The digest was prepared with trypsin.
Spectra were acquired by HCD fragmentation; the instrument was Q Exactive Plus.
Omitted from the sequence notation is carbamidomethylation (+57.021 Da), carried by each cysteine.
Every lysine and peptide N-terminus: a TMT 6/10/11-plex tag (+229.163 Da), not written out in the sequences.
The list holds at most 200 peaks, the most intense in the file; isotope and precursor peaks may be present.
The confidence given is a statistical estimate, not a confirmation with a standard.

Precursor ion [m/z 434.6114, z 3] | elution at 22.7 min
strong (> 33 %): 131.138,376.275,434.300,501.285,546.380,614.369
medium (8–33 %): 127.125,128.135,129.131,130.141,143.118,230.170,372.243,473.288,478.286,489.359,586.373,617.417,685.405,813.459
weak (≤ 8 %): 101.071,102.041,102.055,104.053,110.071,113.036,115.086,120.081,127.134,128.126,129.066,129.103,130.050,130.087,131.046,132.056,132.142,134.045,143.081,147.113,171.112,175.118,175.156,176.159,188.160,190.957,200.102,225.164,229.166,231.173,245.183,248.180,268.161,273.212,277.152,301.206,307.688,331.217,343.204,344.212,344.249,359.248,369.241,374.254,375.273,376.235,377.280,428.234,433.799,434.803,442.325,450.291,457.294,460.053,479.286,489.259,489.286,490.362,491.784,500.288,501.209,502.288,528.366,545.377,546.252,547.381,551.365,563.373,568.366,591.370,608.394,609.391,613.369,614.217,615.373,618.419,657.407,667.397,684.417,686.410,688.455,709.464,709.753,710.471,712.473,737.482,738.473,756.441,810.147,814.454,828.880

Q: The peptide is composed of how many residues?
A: Peptide length = 9 residues.

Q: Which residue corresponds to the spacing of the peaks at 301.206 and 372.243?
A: The spacing of 71.037 matches alanine (A), whose residue mass is 71.037.

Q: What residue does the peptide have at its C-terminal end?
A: Lysine (K).

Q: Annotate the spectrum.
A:
376.28	y1 +K
489.36	y2 +L
245.18	y2++
546.38	y3 +G
617.42	y4 +A
688.46	y5 +A
301.21	b1 +A
372.24	b2 +A
501.29	b3 +E
614.37	b4 +L
685.41	b5 +A
756.44	b6 +A
813.46	b7 +G
359.25	y1-NH3
528.37	y3-H2O
667.40	b5-H2O
273.21	a1
344.25	a2
473.29	a3
586.37	a4
657.41	a5
101.07	int(AG-CO)
115.09	int(AA-CO)
129.07	int(AG)
143.08	int(AA)
143.12	int(GL-CO)
171.11	int(GL)
200.10	int(AAG)
102.06	imm(E)
230.17	intact tag
127.13	reporter
127.13	reporter
128.13	reporter
128.14	reporter
129.13	reporter
130.14	reporter
131.14	reporter
132.14	reporter isotope
231.17	intact tag isotope
377.28	y1 isotope
490.36	y2 isotope
502.29	b3 isotope
547.38	y3 isotope
615.37	b4 isotope
618.42	y4 isotope
686.41	b5 isotope

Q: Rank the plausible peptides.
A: AAELAAGLK - confident